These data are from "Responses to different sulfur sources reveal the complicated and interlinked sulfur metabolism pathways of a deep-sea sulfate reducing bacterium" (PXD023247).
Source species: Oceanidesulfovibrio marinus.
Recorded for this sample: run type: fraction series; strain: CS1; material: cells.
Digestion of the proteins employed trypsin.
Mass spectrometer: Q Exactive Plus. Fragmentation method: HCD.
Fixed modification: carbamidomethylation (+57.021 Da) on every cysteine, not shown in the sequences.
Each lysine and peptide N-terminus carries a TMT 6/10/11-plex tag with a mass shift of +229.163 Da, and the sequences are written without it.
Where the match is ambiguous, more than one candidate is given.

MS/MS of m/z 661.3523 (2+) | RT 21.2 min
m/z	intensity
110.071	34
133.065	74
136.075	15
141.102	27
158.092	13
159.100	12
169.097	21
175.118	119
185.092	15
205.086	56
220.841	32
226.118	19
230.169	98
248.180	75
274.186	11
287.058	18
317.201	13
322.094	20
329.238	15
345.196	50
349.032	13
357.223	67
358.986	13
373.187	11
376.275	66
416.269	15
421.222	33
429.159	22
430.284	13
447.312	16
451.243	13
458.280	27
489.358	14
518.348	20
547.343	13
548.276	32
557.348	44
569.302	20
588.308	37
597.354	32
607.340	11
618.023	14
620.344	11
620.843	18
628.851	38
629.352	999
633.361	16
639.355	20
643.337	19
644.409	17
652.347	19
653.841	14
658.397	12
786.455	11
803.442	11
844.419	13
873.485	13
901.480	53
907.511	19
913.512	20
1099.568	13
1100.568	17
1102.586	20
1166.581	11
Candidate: DLVTQDM[Oxidation]VR
Reliability: 0.99
Other possibilities: nothing close
Modified residues: oxidation on M7
Formula: C52[13C]4H97N14[15N]O19S
Monoisotopic mass: 1320.6910 Da
Intensity explained: 61%
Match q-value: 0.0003
Measured neutral mass: 1320.690 Da
Residues the ladder does not order: none
Fragment annotation: 175.118 [y1 +R], 274.186 [y2 +V], 421.222 [y3 +M[Oxidation]], 345.196 [b1 +D], 458.280 [b2 +L], 557.348 [b3 +V], 658.397 [b4 +T], 786.455 [b5 +Q], 901.480 [b6 +D], 158.092 [y1-17], 357.223 [y3-64], 913.512 [y8-64], 317.201 [a1], 430.284 [a2], 873.485 [a6], 629.352 [parent-64^2], 652.347 [parent-18^2], 230.169 [tag ion]